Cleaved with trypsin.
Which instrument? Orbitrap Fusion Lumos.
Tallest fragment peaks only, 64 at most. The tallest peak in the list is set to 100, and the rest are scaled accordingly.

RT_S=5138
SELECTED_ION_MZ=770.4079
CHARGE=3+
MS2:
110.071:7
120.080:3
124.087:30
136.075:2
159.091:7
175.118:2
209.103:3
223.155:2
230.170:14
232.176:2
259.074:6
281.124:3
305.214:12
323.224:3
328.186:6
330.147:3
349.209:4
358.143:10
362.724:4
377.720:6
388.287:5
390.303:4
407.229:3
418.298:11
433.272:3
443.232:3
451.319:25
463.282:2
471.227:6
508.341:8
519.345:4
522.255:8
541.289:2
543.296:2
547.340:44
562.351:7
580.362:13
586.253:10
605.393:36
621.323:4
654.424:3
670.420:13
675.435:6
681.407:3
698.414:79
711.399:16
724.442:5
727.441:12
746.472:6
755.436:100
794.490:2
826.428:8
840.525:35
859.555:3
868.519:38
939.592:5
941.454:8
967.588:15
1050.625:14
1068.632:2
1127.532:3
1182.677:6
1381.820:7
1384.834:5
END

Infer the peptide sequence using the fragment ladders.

Precursor neutral mass is 2308.202 Da (m/z 770.4079, charge state 3+).

y-ion ladder, read starting at the C-terminus, from H2O plus a proton (19.018):
y1 451.319: +432.301 = K(+304.21)
y2 580.362: +129.043 = E
y3 711.399: +131.037 = M
y4 826.428: +115.029 = D
y5 941.454: +115.026 = D
y6 1127.532: +186.078 = W
Spacing between the final y ion and MH+: 1181.68 = unidentified residues

Beginning at a proton (1.007), read the b ions from the N-terminus:
b1 418.298: +417.291 = L/I with the terminal +304.21
b2 547.340: +129.042 = E
b(n) 967.588: +420.248 = unidentified residues
b(n) 1068.632: +101.044 = T
b(n) 1182.677: +114.045 = N

Result: [TMTpro]-LE[gap 420.248]TNWDDMEK[TMTpro], incomplete where a mass is shown. Each L may be isoleucine.

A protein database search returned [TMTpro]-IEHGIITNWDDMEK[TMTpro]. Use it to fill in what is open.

The gap of 420.248 is HGII, calculated 420.249.
Its calculated mass is 2308.202 Da, and the precursor gives 2308.202.

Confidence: almost certain, 99%
Peak annotations:
- 110.07: H immonium
- 159.09: W immonium
- 305.21: intact tag
- 390.30: a1+
- 418.30: b1+
- 451.32: y1+
- 471.23: y5++
- 519.35: a2+
- 547.34: b2+
- 562.35: y2-H2O+
- 580.36: y2+
- 711.40: y3+
- 826.43: y4+
- 939.59: a6+
- 941.45: y5+
- 967.59: b6+
- 1050.63: b7-H2O+
- 1068.63: b7+
- 1127.53: y6+
- 1182.68: b8+